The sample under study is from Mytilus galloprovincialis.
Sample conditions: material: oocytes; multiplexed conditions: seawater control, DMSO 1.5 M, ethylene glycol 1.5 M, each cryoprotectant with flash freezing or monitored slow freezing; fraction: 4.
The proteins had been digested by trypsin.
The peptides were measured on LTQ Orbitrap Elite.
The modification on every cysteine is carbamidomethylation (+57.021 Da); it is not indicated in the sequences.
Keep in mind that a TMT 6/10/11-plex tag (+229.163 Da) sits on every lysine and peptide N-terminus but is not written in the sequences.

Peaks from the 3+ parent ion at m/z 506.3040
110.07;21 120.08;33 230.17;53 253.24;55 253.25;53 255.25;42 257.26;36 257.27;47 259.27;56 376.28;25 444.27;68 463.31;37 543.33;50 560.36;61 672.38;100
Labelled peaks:
230.17  whole tag
376.28  y1
444.27  b2
463.31  y2
543.33  b3
560.36  y3
672.38  b4
Peptide candidates:
- VDVEITAPSK, probability 0.99
Monoisotopic mass: 1515.8914 Da
Explained intensity: 53%
Species: Mytilus galloprovincialis
Observed mass: 1515.890 Da